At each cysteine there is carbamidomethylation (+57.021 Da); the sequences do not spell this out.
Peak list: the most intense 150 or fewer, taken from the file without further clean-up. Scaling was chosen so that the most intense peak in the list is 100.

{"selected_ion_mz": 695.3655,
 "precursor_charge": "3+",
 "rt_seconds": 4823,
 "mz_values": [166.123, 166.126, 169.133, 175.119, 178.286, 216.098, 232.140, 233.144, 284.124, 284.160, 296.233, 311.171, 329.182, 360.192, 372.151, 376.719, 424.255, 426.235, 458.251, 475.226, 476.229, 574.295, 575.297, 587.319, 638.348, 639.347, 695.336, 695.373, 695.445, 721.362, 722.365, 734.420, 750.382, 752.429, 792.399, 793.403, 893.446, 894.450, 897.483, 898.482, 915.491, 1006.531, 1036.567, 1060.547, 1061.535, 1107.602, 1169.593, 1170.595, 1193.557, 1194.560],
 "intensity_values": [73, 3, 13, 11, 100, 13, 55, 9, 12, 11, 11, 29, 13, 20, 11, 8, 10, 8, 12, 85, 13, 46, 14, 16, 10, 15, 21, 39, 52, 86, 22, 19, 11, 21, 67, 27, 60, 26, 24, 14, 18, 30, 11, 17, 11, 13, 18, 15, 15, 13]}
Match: QSIPVNLYYLTAFVGADGR
Match confidence: 99%
Also possible: none found
Bond coverage: 14 of 18 | Taxon: Escherichia coli | Order taken from the database: Q1-S2, V5-N6, G15-D17
Explained peaks: 175.119 -> y(1); 232.140 -> y(2); 475.226 -> y(5); 574.295 -> y(6); 721.362 -> y(7); 792.399 -> y(8); 893.446 -> y(9); 1006.531 -> y(10); 1169.593 -> y(11); 216.098 -> b(2); 329.182 -> b(3); 426.235 -> b(4); 639.347 -> b(6); 752.429 -> b(7); 915.491 -> b(8); 311.171 -> b(3)-H2O; 734.420 -> b(7)-H2O; 897.483 -> b(8)-H2O; 1060.547 -> b(9)-H2O; 1061.535 -> b(9)-NH3; 424.255 -> internal-IPVN; 587.319 -> internal-PVNLY; 750.382 -> internal-PVNLYY; 233.144 -> y(2) isotope; 476.229 -> y(5) isotope; 575.297 -> y(6) isotope; 722.365 -> y(7) isotope; 793.403 -> y(8) isotope; 894.450 -> y(9) isotope; 898.482 -> b(8)-H2O isotope; 1170.595 -> y(11) isotope

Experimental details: The sample was sourced from Escherichia coli. The study develops and validates false-discovery-rate estimation for protein-protein interactions identified by crosslinking mass spectrometry in E. coli. In this dataset, complexes affinity-purified from E. coli K12 strains with endogenously SPA-tagged RpoB, NusG or YacL were crosslinked with the photoactivatable crosslinker sulfo-SDA. Crosslinked peptides were separated by size exclusion and acquired per fraction in duplicate injections to map the binding site of YacL on RNA polymerase. Conditions of this sample: run type: fraction series; strain: K12; material: affinity pull-down eluate from cell lysate; genotype: SPA-tagged nusG; treatment: anti-FLAG pull-down, bait NusG; extract: sulfo-SDA crosslinked tryptic peptides, peptide size exclusion fraction; fraction: SEC fraction 08. The protein sample was treated with trypsin for digestion. Instrument = Orbitrap Fusion Lumos.